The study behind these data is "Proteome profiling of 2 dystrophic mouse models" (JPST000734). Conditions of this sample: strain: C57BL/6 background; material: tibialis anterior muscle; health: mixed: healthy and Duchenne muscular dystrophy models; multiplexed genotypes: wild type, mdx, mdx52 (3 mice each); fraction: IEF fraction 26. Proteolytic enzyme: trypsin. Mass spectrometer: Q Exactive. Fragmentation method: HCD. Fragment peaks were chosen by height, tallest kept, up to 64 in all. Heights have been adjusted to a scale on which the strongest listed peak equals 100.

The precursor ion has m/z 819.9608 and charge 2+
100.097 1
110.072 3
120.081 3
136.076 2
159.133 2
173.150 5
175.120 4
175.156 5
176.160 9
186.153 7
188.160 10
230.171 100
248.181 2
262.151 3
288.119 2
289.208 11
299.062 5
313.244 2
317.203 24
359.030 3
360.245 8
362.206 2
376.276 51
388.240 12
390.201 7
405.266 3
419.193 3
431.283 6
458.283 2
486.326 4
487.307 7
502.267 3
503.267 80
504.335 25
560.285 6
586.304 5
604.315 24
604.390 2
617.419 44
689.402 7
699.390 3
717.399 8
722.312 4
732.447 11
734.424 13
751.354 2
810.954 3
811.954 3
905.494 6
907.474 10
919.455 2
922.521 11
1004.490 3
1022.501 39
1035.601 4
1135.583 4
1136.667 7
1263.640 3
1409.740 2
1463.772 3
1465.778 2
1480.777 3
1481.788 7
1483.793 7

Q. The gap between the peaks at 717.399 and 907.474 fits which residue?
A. Spacing 190.075 -> tryptophan (W) with oxidation to kynurenine, residue mass 190.074.

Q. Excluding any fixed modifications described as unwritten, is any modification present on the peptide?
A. Yes. Present: a TMT 6/10/11-plex tag on the N-terminus, oxidation to kynurenine on W6 and a TMT 6/10/11-plex tag on K10.

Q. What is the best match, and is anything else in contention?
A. [+229.1629]-SADTLW[+3.9949]DIQK[+229.1629] (fairly confident)

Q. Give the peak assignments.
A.
230.171  cleaved tag
288.119  internal-ADT
289.208  a1+
317.203  b1+
360.245  a2+
376.276  y1+
388.240  b2+
419.193  internal-LW[+3.9949]D
486.326  y2-H2O+
487.307  y2-NH3+
503.267  b3+
504.335  y2+
586.304  b4-H2O+
604.315  b4+
617.419  y3+
689.402  a5+
699.390  b5-H2O+
717.399  b5+
732.447  y4+
810.954  p-H2O++
905.494  y5-NH3+
907.474  b6+
922.521  y5+
1004.490  b7-H2O+
1022.501  b7+
1035.601  y6+
1135.583  b8+
1263.640  b9+

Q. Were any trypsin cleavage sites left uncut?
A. Zero.